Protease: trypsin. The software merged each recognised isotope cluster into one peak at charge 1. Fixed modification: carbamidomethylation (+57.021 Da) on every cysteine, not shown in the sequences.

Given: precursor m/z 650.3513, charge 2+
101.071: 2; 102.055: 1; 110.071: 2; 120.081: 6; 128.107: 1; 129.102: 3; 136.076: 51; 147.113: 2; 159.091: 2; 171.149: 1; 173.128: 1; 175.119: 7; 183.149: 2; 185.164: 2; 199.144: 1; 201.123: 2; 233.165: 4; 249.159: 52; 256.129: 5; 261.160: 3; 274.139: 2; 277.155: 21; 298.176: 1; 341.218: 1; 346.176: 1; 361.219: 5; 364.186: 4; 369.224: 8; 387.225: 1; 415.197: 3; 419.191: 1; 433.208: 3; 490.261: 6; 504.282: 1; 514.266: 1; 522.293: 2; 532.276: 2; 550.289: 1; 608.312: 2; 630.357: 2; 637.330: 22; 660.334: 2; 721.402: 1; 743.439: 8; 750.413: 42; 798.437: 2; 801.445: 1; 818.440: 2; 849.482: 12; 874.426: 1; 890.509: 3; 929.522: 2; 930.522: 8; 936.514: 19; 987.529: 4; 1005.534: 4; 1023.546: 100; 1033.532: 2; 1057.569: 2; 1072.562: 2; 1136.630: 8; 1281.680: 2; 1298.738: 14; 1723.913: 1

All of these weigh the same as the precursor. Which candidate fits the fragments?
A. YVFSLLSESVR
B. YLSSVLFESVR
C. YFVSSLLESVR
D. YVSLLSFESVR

Choice B, YLSSVLFESVR.

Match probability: 99%
Annotation: {"y9": 1023.546, "a2": 249.159, "imm. Y": 136.076, "y6": 750.413, "y5": 637.330, "b2": 277.155, "y8": 936.514, "y7": 849.482, "y10": 1136.630, "y1": 175.119, "imm. F": 120.081, "y4": 490.261, "y3": 361.219, "SSV-H2O internal": 256.129, "LF-CO internal": 233.165, "y9-H2O": 1005.534, "b3": 364.186, "b4-H2O": 433.208, "LF internal": 261.160, "b5-H2O": 532.276, "LS internal": 201.123, "SSV internal": 274.139, "a5": 522.293, "b3-H2O": 346.176, "imm. E": 102.055, "LSSV internal": 387.225, "LS-CO internal": 173.128, "b5": 550.289}